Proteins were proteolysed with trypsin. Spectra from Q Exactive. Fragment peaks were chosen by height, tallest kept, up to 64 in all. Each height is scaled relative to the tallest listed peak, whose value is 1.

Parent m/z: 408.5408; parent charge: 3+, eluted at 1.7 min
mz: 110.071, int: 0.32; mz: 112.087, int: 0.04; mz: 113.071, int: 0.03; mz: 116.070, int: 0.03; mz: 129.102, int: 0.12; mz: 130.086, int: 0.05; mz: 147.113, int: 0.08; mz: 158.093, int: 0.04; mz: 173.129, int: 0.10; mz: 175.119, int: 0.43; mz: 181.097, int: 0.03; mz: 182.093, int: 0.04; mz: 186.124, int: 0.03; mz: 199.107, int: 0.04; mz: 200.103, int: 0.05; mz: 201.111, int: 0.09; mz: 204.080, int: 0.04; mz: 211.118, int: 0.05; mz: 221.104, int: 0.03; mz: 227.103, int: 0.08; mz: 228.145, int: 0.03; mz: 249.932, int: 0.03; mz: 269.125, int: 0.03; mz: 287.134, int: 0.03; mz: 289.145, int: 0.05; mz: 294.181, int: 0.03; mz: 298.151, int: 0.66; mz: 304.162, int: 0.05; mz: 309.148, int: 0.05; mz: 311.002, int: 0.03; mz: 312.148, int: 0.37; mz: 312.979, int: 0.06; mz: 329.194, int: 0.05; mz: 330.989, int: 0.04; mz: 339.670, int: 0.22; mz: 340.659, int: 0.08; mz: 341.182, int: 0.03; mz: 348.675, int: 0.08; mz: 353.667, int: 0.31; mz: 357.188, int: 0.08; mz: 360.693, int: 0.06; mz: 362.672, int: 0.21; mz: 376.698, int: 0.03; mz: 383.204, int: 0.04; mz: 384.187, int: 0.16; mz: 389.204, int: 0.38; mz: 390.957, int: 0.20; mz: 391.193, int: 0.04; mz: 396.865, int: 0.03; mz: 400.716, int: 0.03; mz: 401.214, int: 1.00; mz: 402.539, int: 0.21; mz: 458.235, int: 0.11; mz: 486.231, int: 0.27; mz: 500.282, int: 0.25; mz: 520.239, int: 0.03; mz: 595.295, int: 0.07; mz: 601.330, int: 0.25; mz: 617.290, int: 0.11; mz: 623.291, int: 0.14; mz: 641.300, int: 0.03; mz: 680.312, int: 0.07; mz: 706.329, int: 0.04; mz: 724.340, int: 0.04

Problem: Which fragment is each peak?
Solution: 175.119 -> y_1, 304.162 -> y_2, 401.214 -> y_3, 201.111 -> y_3++, 500.282 -> y_4, 601.330 -> y_5, 228.145 -> b_2, 357.188 -> b_3, 486.231 -> b_4, 623.291 -> b_5, 312.148 -> b_5++, 724.340 -> b_6, 362.672 -> b_6++, 158.093 -> y_1-NH3, 287.134 -> y_2-NH3, 383.204 -> y_3-H2O, 384.187 -> y_3-NH3, 360.693 -> y_6-H2O++, 211.118 -> b_2-NH3, 706.329 -> b_6-H2O, 353.667 -> b_6-H2O++, 329.194 -> a_3, 458.235 -> a_4, 595.295 -> a_5, 402.539 -> precursor-H2O+++, 199.107 -> int(PE-CO), 227.103 -> int(PE), 110.071 -> immonium H, 112.087 -> immonium R-NH3

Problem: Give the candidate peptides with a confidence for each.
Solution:
- AREEHTVPER (near certain)

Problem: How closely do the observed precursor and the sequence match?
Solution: theoretical_mz=408.5424; error=-4.0 ppm.

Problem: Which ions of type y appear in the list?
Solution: y1, y2, y3, y4 and y5.